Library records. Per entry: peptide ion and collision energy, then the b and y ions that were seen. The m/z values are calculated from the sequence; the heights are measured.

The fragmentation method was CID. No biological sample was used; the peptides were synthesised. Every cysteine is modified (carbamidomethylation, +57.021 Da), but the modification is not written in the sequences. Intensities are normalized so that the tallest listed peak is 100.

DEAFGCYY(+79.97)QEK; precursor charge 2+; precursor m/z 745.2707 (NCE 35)
m=245.08 i=18 [b2]
m=276.16 i=4 [y2]
m=316.11 i=29 [b3]
m=404.21 i=4 [y3]
m=405.66 i=2 [y5 2+]
m=463.18 i=18 [b4]
m=485.67 i=19 [y6 2+]
m=514.18 i=10 [y7 2+]
m=520.20 i=4 [b5]
m=587.72 i=51 [y8 2+]
m=623.24 i=72 [y9 2+]
m=647.24 i=18 [y4]
m=680.23 i=12 [b6]
m=687.76 i=13 [y10 2+]
m=810.31 i=19 [y5]
m=843.30 i=6 [b7]
m=970.34 i=18 [y6]
m=1027.36 i=100 [y7]
m=1086.33 i=9 [b8]
m=1174.43 i=30 [y8]
m=1214.39 i=3 [b9]
m=1245.46 i=11 [y9]
m=1343.43 i=13 [b10]

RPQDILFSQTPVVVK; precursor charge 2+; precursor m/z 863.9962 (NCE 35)
m=246.18 i=3 [y2]
m=254.16 i=2 [b2]
m=345.25 i=13 [y3]
m=382.22 i=2 [b3]
m=429.26 i=1 [y8 2+]
m=435.75 i=4 [b7 2+]
m=444.32 i=2 [y4]
m=479.26 i=4 [b8 2+]
m=497.25 i=35 [b4]
m=502.79 i=1 [y9 2+]
m=541.37 i=37 [y5]
m=543.29 i=5 [b9 2+]
m=559.33 i=3 [y10 2+]
m=593.81 i=36 [b10 2+]
m=610.33 i=14 [b5]
m=615.88 i=2 [y11 2+]
m=642.42 i=21 [y6]
m=673.39 i=4 [y12 2+]
m=691.88 i=38 [b12 2+]
m=723.41 i=31 [b6]
m=737.42 i=2 [y13 2+]
m=741.41 i=22 [b13 2+]
m=770.48 i=4 [y7]
m=785.95 i=3 [y14 2+]
m=790.94 i=18 [b14 2+]
m=857.51 i=7 [y8]
m=870.48 i=26 [b7]
m=957.52 i=10 [b8]
m=1004.58 i=9 [y9]
m=1085.57 i=37 [b9]
m=1117.66 i=9 [y10]
m=1186.62 i=100 [b10]
m=1230.75 i=33 [y11]
m=1345.77 i=7 [y12]
m=1382.74 i=33 [b12]
m=1473.83 i=2 [y13]
m=1481.81 i=41 [b13]
m=1570.88 i=4 [y14]
m=1580.88 i=19 [b14]

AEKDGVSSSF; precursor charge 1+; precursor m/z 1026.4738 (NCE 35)
m=329.18 i=4 [b3]
m=427.18 i=3 [y4]
m=444.21 i=22 [b4]
m=501.23 i=5 [b5]
m=526.25 i=1 [y5]
m=583.27 i=12 [y6]
m=600.30 i=100 [b6]
m=687.33 i=36 [b7]
m=698.30 i=13 [y7]
m=774.36 i=46 [b8]
m=826.39 i=80 [y8]
m=861.39 i=74 [b9]
m=955.44 i=6 [y9]

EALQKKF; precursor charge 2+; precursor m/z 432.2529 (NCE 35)
m=166.09 i=36 [y1]
m=201.09 i=13 [b2]
m=275.67 i=4 [y4 2+]
m=294.18 i=19 [y2]
m=314.17 i=6 [b3]
m=332.21 i=30 [y5 2+]
m=349.71 i=43 [b6 2+]
m=367.73 i=100 [y6 2+]
m=422.28 i=30 [y3]
m=442.23 i=4 [b4]
m=550.33 i=15 [y4]
m=570.32 i=6 [b5]
m=663.42 i=23 [y5]
m=698.42 i=32 [b6]

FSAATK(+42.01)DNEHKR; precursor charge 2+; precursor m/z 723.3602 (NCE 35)
m=235.11 i=2 [b2]
m=303.21 i=9 [y2]
m=306.14 i=5 [b3]
m=324.67 i=2 [b6 2+]
m=377.18 i=3 [b4]
m=439.21 i=1 [b8 2+]
m=440.27 i=30 [y3]
m=478.23 i=3 [b5]
m=484.75 i=6 [y7 2+]
m=535.27 i=24 [y8 2+]
m=569.32 i=8 [y4]
m=570.79 i=52 [y9 2+]
m=606.31 i=58 [y10 2+]
m=636.30 i=2 [b11 2+]
m=648.34 i=9 [b6]
m=649.83 i=30 [y11 2+]
m=683.36 i=100 [y5]
m=763.36 i=21 [b7]
m=798.39 i=48 [y6]
m=877.41 i=2 [b8]
m=968.49 i=44 [y7]
m=1006.45 i=7 [b9]
m=1069.54 i=49 [y8]
m=1140.58 i=15 [y9]
m=1143.51 i=17 [b10]
m=1211.61 i=6 [y10]
m=1271.60 i=43 [b11]

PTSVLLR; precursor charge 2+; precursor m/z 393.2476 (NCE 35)
m=175.12 i=7 [y1]
m=199.11 i=24 [b2]
m=250.68 i=1 [y4 2+]
m=286.14 i=3 [b3]
m=288.20 i=11 [y2]
m=344.72 i=2 [y6 2+]
m=385.21 i=29 [b4]
m=401.29 i=24 [y3]
m=498.29 i=4 [b5]
m=500.36 i=12 [y4]
m=587.39 i=100 [y5]
m=611.38 i=2 [b6]
m=688.44 i=31 [y6]